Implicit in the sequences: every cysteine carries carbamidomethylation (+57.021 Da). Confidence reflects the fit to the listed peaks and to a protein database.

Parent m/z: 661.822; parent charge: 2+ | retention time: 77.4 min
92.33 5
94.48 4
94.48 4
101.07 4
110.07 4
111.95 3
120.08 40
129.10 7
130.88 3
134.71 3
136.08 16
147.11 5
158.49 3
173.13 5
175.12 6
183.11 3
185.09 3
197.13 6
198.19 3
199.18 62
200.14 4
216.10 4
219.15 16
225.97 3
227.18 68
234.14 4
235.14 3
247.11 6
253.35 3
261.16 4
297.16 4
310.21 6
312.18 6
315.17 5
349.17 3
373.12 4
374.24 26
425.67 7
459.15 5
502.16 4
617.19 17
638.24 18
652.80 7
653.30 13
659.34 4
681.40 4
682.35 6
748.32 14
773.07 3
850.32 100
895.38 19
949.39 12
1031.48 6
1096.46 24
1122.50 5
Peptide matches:
* IIFVPDCEDSK | 99%
Molecular formula: C58H91N13O20S | Monoisotopic mass: 1321.6224 Da | Matched intensity: 66% | Protein's organism: Mus musculus | Order not fixed by the main ion series: P5-D6, C7-E8
Peak assignments: 850.32 (y7), 227.18 (b2), 199.18 (a2), 120.08 (imm F), 374.24 (b3), 1096.46 (y9), 638.24 (y5), 617.19 (int. PDCED), 949.39 (y8), 425.67 (y7 2+), 129.10 (y1-H2O), 197.13 (int. VP), 147.11 (y1), 261.16 (int. IF), 373.12 (int. PDC), 502.16 (int. PDCE), 234.14 (y2), 349.17 (y3)

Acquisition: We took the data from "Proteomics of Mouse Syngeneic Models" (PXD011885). The sample was obtained from Mus musculus. The protease here was trypsin. Note that the data were acquired on Q Exactive with HCD fragmentation.